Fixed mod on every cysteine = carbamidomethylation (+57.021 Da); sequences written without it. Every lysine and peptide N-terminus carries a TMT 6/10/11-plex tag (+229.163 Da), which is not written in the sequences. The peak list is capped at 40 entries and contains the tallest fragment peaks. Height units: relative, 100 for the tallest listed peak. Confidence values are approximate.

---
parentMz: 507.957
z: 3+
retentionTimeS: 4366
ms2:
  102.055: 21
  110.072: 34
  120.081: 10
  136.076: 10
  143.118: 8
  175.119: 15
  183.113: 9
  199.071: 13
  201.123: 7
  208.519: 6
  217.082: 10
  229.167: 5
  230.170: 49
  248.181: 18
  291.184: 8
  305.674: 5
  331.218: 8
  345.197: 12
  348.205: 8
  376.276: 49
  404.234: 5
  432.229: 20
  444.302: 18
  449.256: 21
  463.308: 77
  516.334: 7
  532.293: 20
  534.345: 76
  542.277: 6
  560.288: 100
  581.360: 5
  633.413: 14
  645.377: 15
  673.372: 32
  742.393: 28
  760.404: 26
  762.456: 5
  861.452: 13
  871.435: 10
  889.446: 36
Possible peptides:
1. DSQLSEVASK [confident]
Formula: C59[13C]8H114N14[15N]2O23
Backbone bonds with an ion: 9 of 9
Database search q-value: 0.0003
Protein: Nucleolar and coiled-body phosphoprotein 1 (Nolc1, E9Q5C9)
Residues the ladder does not order: none
Fragment matches:
| m/z | ion |
|---|---|
| 376.276 | y1+ +K |
| 463.308 | y2+ +S |
| 534.345 | y3+ +A |
| 633.413 | y4+ +V |
| 762.456 | y5+ +E |
| 345.197 | b1+ +D |
| 432.229 | b2+ +S |
| 560.288 | b3+ +Q |
| 673.372 | b4+ +L |
| 760.404 | b5+ +S |
| 889.446 | b6+ +E |
| 516.334 | y3-H2O+ |
| 542.277 | b3-H2O+ |
| 742.393 | b5-H2O+ |
| 871.435 | b6-H2O+ |
| 404.234 | a2+ |
| 532.293 | a3+ |
| 645.377 | a4+ |
| 861.452 | a6+ |
| 183.113 | internal LS-H2O |
| 199.071 | internal SE-H2O |
| 201.123 | internal LS |
| 217.082 | internal SE |
| 102.055 | immonium E |
| 230.170 | whole tag |

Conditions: The analysed material came from Mus musculus. Hearts lysed with or without subcellular fractionation, reduced (TCEP), alkylated (CAM), methanol/chloroform precipitated, trypsin digested, TMT 10-plex labelled (adult) or label-free (e9.5), StageTip or high-pH reversed-phase fractionated into 10 fractions, LC-MS/MS on Q Exactive HF. Sample details: material: heart; mixed conditions: sexes and strains or genotypes in one TMT set; fraction: 3. Enzyme: trypsin. Instrument: Q Exactive HF (fragmentation by HCD).